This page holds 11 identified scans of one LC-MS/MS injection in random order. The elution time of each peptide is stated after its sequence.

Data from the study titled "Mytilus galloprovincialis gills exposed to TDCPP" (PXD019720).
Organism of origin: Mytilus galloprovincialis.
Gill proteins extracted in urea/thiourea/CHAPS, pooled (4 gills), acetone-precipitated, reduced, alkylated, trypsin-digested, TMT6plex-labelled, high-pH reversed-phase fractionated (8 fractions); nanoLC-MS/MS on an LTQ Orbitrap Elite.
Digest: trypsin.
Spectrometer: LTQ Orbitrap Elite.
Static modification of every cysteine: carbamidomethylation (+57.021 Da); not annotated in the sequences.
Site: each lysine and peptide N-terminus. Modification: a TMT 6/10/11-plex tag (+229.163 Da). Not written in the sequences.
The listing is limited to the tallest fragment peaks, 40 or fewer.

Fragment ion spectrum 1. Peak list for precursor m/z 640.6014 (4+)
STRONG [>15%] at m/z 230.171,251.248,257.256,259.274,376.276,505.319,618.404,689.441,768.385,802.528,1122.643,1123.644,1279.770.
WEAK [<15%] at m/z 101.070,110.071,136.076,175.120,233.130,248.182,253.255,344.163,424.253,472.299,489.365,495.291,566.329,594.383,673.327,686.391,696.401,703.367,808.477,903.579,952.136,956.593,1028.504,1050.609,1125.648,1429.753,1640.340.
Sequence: GHAASDPYTAGSLQATLALEK
Chance of being right: 99%
Ions assigned: y1 at 376.28, y2 at 505.32, y3 at 618.40, y4 at 689.44, y5 at 802.53, y6 at 903.58, b2 at 424.25, b3 at 495.29, b4 at 566.33, b6 at 768.39, b8 at 1028.50, y7-H2O at 956.59, immonium Q at 101.07, immonium H at 110.07, immonium Y at 136.08, whole tag at 230.17
Retention time: 133.0 min

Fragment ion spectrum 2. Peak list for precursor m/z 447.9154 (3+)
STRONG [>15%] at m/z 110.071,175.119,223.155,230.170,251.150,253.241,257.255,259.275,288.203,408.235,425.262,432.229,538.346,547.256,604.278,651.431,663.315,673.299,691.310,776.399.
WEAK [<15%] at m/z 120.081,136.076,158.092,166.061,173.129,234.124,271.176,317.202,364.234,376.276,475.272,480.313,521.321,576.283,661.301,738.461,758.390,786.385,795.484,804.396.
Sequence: SDDGSILHLR
Chance of being right: 99%
Ions assigned: y1 at 175.12, y2 at 288.20, y3 at 425.26, y4 at 538.35, y5 at 651.43, y6 at 738.46, y7 at 795.48, b1 at 317.20, b2 at 432.23, b3 at 547.26, b4 at 604.28, b5 at 691.31, b6 at 804.40, y1-NH3 at 158.09, y2-NH3 at 271.18, y3-NH3 at 408.24, y4-NH3 at 521.32, b5-H2O at 673.30, b6-H2O at 786.39, a4 at 576.28, a5 at 663.32, a6 at 776.40, internal LH-CO at 223.16, internal LH at 251.15, internal ILH at 364.23, immonium H at 110.07, whole tag at 230.17
Retention time: 85.9 min

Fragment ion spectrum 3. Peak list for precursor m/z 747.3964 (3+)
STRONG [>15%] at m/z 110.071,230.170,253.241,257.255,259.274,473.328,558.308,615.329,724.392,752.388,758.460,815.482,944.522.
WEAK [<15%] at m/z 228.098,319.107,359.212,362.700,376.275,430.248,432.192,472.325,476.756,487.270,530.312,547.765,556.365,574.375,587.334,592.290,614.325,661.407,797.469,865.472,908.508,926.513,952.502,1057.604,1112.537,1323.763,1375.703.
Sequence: EAGAGHLSCAIEGPSTPK
Chance of being right: 99%
Ions assigned: y1 at 376.28, y2 at 473.33, y3 at 574.38, y4 at 661.41, y5 at 758.46, y6 at 815.48, y7 at 944.52, y8 at 1057.60, y11 at 1375.70, b1 at 359.21, b2 at 430.25, b3 at 487.27, b4 at 558.31, b5 at 615.33, b6 at 752.39, b7 at 865.47, b8 at 952.50, b8(2+) at 476.76, b9 at 1112.54, b10(2+) at 592.29, y3-H2O at 556.37, y6-H2O at 797.47, y7-H2O at 926.51, b9-H2O(2+) at 547.77, a4 at 530.31, a5 at 587.33, a6 at 724.39, internal SCA at 319.11, internal LSCA at 432.19, immonium H at 110.07, whole tag at 230.17
Retention time: 86.6 min

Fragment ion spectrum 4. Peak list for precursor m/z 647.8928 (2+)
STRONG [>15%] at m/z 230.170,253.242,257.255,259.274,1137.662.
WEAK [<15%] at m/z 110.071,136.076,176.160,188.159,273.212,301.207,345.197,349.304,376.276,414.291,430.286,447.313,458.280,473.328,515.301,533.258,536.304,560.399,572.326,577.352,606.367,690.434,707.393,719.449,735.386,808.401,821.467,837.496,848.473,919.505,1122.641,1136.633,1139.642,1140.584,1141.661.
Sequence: DIGGYIAK
Chance of being right: 99%
Ions assigned: y1 at 376.28, y2 at 447.31, y3 at 560.40, y6 at 837.50, b1 at 345.20, b2 at 458.28, b3 at 515.30, b4 at 572.33, b5 at 735.39, b6 at 848.47, b7 at 919.51, a2 at 430.29, a5 at 707.39, immonium Y at 136.08, whole tag at 230.17
Retention time: 113.2 min

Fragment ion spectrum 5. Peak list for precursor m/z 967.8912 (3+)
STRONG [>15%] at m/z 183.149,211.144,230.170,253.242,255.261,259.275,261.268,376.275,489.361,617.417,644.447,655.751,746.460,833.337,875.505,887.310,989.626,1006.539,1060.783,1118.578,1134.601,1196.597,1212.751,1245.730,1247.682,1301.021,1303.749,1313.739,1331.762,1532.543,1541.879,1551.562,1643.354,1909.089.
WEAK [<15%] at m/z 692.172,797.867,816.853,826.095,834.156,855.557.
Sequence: GKPSSIESSPIILQMEEQIK
Chance of being right: 99%
Ions assigned: y1 at 376.28, y2 at 489.36, y3 at 617.42, y4 at 746.46, y5 at 875.51, y6 at 1006.54, y7 at 1134.60, y8 at 1247.68, b2 at 644.45, b9 at 1331.76, b11 at 1541.88, b9-H2O at 1313.74, internal PI-CO at 183.15, internal PI at 211.14, whole tag at 230.17
Retention time: 167.5 min

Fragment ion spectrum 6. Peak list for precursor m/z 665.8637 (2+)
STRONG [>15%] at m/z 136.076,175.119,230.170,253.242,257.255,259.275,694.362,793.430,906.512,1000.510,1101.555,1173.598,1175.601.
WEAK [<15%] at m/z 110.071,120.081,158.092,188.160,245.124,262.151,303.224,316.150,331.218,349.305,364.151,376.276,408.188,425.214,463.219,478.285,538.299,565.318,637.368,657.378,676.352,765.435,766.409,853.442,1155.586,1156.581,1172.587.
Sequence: TFSEVIYSR
Chance of being right: 99%
Ions assigned: y1 at 175.12, y2 at 262.15, y3 at 425.21, y4 at 538.30, y5 at 637.37, y6 at 766.41, y7 at 853.44, y8 at 1000.51, b1 at 331.22, b2 at 478.29, b3 at 565.32, b4 at 694.36, b5 at 793.43, b6 at 906.51, y1-NH3 at 158.09, y2-NH3 at 245.12, y3-NH3 at 408.19, b4-H2O at 676.35, a1 at 303.22, a5 at 765.44, internal SEV at 316.15, internal FSE at 364.15, internal FSEV at 463.22, immonium F at 120.08, immonium Y at 136.08, whole tag at 230.17
Retention time: 115.3 min

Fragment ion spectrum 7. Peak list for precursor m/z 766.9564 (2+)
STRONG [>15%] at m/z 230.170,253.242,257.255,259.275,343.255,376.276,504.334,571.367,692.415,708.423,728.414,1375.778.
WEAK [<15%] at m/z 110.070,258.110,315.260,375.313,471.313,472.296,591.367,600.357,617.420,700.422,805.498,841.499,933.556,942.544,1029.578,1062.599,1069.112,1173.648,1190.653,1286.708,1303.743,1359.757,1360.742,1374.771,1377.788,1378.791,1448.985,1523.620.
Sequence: IQEQLTSQK
Chance of being right: 99%
Ions assigned: y1 at 376.28, y2 at 504.33, y3 at 591.37, y4 at 692.42, y5 at 805.50, y6 at 933.56, y7 at 1062.60, y8 at 1190.65, b1 at 343.26, b2 at 471.31, b3 at 600.36, b4 at 728.41, b5 at 841.50, b6 at 942.54, b7 at 1029.58, a1 at 315.26, a4 at 700.42, whole tag at 230.17
Retention time: 90.8 min

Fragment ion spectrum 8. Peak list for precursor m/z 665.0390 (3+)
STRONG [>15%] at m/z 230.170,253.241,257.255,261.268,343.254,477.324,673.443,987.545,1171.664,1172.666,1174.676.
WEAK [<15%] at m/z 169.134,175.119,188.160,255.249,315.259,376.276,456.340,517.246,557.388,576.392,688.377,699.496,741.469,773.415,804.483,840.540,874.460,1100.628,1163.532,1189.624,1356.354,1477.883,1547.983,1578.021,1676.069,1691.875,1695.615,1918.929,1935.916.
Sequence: DGDKEWMPVTK
Chance of being right: 99%
Ions assigned: y1 at 376.28, y2 at 477.32, y3 at 576.39, y4 at 673.44, y5 at 804.48, b3 at 517.25, b6 at 1189.62, whole tag at 230.17
Retention time: 114.2 min

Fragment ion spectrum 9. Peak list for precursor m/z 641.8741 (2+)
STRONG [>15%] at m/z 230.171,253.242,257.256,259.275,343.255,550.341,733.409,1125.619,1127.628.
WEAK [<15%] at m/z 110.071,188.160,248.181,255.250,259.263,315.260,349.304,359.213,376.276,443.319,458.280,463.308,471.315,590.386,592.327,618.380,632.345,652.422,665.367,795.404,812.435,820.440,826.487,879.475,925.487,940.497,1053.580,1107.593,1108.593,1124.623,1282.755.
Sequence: LQFDSSK
Chance of being right: 99%
Ions assigned: y1 at 376.28, y2 at 463.31, y3 at 550.34, y4 at 665.37, y5 at 812.44, y6 at 940.50, b1 at 343.26, b2 at 471.32, b3 at 618.38, b4 at 733.41, b5 at 820.44, y5-NH3 at 795.40, a1 at 315.26, a2 at 443.32, a3 at 590.39, whole tag at 230.17
Retention time: 101.0 min

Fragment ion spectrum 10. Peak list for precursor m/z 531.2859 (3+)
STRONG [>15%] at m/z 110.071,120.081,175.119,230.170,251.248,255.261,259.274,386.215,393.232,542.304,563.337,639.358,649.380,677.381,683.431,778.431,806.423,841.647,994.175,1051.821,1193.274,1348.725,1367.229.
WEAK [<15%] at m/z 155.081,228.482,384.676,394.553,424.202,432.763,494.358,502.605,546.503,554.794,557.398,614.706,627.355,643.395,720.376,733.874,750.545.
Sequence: YIGNEFPGVPNR
Chance of being right: 99%
Ions assigned: y1 at 175.12, y3 at 386.22, y5 at 542.30, y6 at 639.36, b1 at 393.23, b3 at 563.34, b4 at 677.38, b5 at 806.42, a5 at 778.43, immonium F at 120.08, whole tag at 230.17
Retention time: 127.4 min

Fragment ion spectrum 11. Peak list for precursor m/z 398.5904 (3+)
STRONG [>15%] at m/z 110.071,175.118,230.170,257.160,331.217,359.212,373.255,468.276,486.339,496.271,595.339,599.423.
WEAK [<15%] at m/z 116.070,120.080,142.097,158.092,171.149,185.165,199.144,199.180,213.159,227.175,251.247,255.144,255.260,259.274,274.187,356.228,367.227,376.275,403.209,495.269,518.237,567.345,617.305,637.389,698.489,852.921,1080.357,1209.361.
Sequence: EHVLLVVR
Chance of being right: 99%
Ions assigned: y1 at 175.12, y2 at 274.19, y3 at 373.26, y4 at 486.34, y5 at 599.42, y6 at 698.49, b1 at 359.21, b2 at 496.27, b3 at 595.34, y1-NH3 at 158.09, y2-NH3 at 257.16, y3-NH3 at 356.23, a1 at 331.22, a2 at 468.28, a3 at 567.35, internal VV-CO at 171.15, internal VL-CO at 185.17, internal VV at 199.14, internal LL-CO at 199.18, internal VL at 213.16, internal LL at 227.18, immonium H at 110.07, whole tag at 230.17
Retention time: 79.3 min